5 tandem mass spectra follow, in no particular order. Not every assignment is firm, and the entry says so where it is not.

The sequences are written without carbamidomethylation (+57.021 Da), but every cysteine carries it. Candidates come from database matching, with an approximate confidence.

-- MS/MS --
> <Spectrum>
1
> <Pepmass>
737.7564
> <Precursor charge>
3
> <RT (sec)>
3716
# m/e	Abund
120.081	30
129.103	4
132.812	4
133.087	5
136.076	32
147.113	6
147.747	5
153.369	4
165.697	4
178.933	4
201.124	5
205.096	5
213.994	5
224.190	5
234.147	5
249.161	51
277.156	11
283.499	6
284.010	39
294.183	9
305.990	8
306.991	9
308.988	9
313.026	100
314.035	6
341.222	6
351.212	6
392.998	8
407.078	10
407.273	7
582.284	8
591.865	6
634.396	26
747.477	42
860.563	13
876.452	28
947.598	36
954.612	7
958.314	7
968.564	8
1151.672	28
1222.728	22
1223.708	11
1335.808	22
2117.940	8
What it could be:
* LYEENKVIAGFSLLNLLFK, near certain
Intensity explained: 52%
Backbone bonds with an ion: 10 of 18
Source protein: Synaptic vesicle membrane protein VAT-1 homolog-like (VAT1L, Q9HCJ6)
Location: 306-324
Observed mass: 2210.247 Da
Order not fixed by the main ion series: L1-Y2, E3-V7, A9-F11, N15-L16
Marked peaks:
249.161,a2
747.477,y6
947.598,y8
136.076,Y immonium
120.081,F immonium
876.452,b7
634.396,y5
1222.728,y11
1335.808,y12
860.563,y7
277.156,b2
294.183,y2
407.273,y3
341.222,internal LLN
147.113,y1
205.096,internal GF
201.124,internal SL
129.103,y1-18

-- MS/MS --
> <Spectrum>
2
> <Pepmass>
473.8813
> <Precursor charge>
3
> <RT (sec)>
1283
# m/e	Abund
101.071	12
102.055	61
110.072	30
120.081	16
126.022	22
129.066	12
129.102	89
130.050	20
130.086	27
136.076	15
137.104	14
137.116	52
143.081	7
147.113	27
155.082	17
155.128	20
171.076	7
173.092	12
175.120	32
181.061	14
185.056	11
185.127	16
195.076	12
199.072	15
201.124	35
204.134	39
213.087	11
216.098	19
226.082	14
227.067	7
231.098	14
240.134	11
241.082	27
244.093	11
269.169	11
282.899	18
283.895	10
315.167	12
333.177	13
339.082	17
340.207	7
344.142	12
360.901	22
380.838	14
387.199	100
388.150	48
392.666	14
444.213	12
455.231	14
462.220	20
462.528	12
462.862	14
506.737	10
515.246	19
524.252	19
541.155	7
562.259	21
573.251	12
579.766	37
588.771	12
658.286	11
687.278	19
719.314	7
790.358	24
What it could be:
* NEEQ[Deamidated]KAEQEEGK, near certain
Intensity explained: 38%
Backbone bonds with an ion: 8 of 11
Source protein: Pinin (PNN, Q9H307)
Location: 300-311
Observed mass: 1418.622 Da
Order not fixed by the main ion series: N1-E2, Q4-K5, E7-Q8
Marked peaks:
129.102,y1-18
102.055,E immonium
204.134,y2
579.766,y10-18(2+)
147.113,y1
130.086,y1-17
790.358,y7
462.220,y4
524.252,y9(2+)
216.098,a2
515.246,y9-18(2+)
226.082,b2-18
333.177,y3
588.771,y10(2+)
573.251,y5-17
444.213,y4-18
315.167,y3-18
101.071,Q immonium
244.093,b2
227.067,b2-17
719.314,y6

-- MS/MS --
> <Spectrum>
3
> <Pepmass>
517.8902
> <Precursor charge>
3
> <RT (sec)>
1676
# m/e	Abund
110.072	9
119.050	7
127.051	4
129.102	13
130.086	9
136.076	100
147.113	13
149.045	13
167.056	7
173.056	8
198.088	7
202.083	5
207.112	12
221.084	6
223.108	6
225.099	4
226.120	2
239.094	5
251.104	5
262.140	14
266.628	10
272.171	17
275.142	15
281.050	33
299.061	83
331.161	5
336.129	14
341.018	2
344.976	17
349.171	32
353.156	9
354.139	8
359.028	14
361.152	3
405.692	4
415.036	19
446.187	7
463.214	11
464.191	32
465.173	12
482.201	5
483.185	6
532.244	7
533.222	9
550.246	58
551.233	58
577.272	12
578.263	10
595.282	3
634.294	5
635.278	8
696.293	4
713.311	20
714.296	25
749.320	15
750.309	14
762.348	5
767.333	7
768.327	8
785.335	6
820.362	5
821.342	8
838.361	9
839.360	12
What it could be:
* ESHQIGDAYSN[Deamidated]SDK, likely
* ESHQIGDAYSNSDK picked at isotope +1, long shot
* ESHQ[Deamidated]IGDAYSNSDK, long shot
Source protein: Fin bud initiation factor homolog (FIBIN, Q8TAL6)
Location: 122-135
Observed mass: 1550.649 Da
Marked peaks for the first candidate:
136.076,Y immonium
551.233,y5
464.191,y4
349.171,y3
714.296,y6
749.320,b7-18
750.309,b7-17
262.140,y2
336.129,b3-18
147.113,y1
129.102,y1-18
465.173,b4-17
577.272,b5-18
578.263,b5-17
130.086,y1-17
838.361,b8
533.222,y5-18
353.156,internal SHQ
110.072,H immonium
821.342,b8-17
635.278,b6-17
354.139,b3
173.056,internal GD
446.187,y4-18
767.333,b7
785.335,y7
223.108,internal YS-28
482.201,b4
634.294,b6-18
331.161,y3-18
820.362,b8-18
251.104,internal YS
696.293,y6-18
225.099,internal SH
595.282,b5

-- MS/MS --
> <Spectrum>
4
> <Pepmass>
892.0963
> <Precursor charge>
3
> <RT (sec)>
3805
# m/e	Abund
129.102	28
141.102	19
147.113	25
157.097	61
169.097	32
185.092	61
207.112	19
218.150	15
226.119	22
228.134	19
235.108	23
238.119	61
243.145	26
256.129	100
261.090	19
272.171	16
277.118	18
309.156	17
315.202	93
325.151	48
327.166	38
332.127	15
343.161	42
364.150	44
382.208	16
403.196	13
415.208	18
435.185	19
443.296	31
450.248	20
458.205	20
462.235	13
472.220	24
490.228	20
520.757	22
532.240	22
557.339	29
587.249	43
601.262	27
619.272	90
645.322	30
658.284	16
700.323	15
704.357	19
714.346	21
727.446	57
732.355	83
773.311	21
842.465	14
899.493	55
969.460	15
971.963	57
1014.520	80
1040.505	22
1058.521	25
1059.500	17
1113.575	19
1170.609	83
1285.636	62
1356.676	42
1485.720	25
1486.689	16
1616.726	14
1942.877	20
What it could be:
* SPASFEIPASAMEAN[Deamidated]GVDGDGLNKPAK, near certain
Intensity explained: 88%
Backbone bonds with an ion: 20 of 26
Source protein: Transforming acidic coiled-coil-containing protein 2 (TACC2, O95359)
Location: 2394-2420
Observed mass: 2673.267 Da
Order not fixed by the main ion series: S1-P2, P8-A11, G16-V17, G21-L22
Marked peaks:
256.129,b3
315.202,y3
619.272,b6
1170.609,y12
732.355,b7
1014.520,y10
1285.636,y13
238.119,b3-18
157.097,a2
185.092,b2
727.446,y7
971.963,y20(2+)
899.493,y9
325.151,b4-18
364.150,internal SFE
587.249,internal PASAME
343.161,b4
1356.676,y14
327.166,internal PASA
169.097,internal PA
443.296,y4
645.322,internal PASFEI
557.339,y5
129.102,y1-18
601.262,b6-18
243.145,internal NK
147.113,y1
1485.720,y15
1058.521,b11
472.220,b5-18
235.108,internal SF
1040.505,b11-18
532.240,internal PASFE
714.346,b7-18
458.205,internal PASAM
490.228,b5
450.248,y9(2+)
207.112,internal SF-28
704.357,a7
261.090,internal ME
435.185,internal ASFE
228.134,a3
141.102,internal PA-28
277.118,internal FE
332.127,internal AME
969.460,b10-18
218.150,y2
842.465,y8
403.196,internal PASF
462.235,a5

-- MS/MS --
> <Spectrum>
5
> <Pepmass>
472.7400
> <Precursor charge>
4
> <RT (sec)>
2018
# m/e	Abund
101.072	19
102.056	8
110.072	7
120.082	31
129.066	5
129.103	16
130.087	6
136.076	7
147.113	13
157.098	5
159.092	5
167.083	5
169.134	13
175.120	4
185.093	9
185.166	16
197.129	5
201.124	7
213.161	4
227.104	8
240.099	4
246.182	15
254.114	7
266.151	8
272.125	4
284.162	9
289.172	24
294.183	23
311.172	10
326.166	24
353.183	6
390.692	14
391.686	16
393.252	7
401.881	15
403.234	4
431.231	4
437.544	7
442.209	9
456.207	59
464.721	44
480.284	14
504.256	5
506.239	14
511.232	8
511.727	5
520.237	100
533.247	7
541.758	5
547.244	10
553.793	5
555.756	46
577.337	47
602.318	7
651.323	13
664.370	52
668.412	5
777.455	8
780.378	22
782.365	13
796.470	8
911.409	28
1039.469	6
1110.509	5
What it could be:
* HRLEDMEQALSPSVFK picked at isotope +1, very likely
Intensity explained: 72%
Backbone bonds with an ion: 11 of 15
Source protein: Plasma protease C1 inhibitor (SERPING1, P05155)
Location: 365-380
Observed mass: 1886.931 Da (M+1 peak)
Order not fixed by the main ion series: H1-D5
Marked peaks:
520.237,b8(2+)
456.207,b7(2+)
664.370,y6
577.337,y5
555.756,b9(2+)
120.082,F immonium
911.409,b7
326.166,b5(2+)
289.172,y5(2+)
294.183,y2
101.072,Q immonium
129.103,y1-18
391.686,b6(2+)
480.284,y4
651.323,b5
782.365,b6
147.113,y1
547.244,b9-17(2+)
185.093,internal SP
284.162,internal PSV
777.455,y7
102.056,E immonium
266.151,internal PSV-18
511.232,b8-18(2+)
437.544,b11(3+)
201.124,internal LS
110.072,H immonium
393.252,y3
254.114,internal SPS-18
1039.469,b8
130.087,y1-17
1110.509,b9
157.098,internal SP-28
511.727,b8-17(2+)
167.083,internal SP-18
197.129,y3(2+)
272.125,internal SPS
431.231,internal PSVF

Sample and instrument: In terms of species, the sample is from Homo sapiens. Protease used: trypsin. The method of fragmentation was HCD.